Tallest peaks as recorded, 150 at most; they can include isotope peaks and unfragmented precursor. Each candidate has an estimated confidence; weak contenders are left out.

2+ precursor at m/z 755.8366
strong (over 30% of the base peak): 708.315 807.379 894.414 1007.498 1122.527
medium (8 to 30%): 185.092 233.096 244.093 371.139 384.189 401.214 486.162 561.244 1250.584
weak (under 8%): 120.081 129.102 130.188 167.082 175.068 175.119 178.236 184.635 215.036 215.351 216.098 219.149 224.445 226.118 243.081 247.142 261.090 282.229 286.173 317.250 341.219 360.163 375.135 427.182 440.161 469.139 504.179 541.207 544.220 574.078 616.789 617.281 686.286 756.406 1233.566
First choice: EMQDLSVFC(cam)PER 99%
Mods: carbamidomethylation on C9
Elemental formula: C63H99N17O22S2
Theoretical neutral mass: 1509.6592 Da
Error: -0.4 ppm
Matched intensity: 88%
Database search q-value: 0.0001
Measured neutral mass: 1509.659 Da
Peak annotations: 120.081 -> imm. F | 175.119 -> y1 | 216.098 -> int QD-CO | 219.149 -> int VF-CO | 233.096 -> a2 | 243.081 -> b2-H2O | 244.093 -> int QD | 247.142 -> int VF | 261.090 -> b2 | 371.139 -> b3-H2O | 375.135 -> int MQD | 384.189 -> y3-NH3 | 401.214 -> y3 | 486.162 -> b4-H2O | 504.179 -> b4 | 544.220 -> y4-NH3 | 561.244 -> y4 | 616.789 -> y10-H2O++ | 617.281 -> y10-NH3++ | 686.286 -> b6-H2O | 708.315 -> y5 | 807.379 -> y6 | 894.414 -> y7 | 1007.498 -> y8 | 1122.527 -> y9 | 1233.566 -> y10-NH3 | 1250.584 -> y10

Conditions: The study covers Spodoptera frugiperda and Trichoplusia ni. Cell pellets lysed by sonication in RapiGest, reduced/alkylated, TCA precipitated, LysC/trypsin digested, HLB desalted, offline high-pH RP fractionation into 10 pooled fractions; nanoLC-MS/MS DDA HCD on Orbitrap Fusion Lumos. Peptides were generated by digestion with trypsin. Charge deconvolution was applied to those fragments whose charge was readable.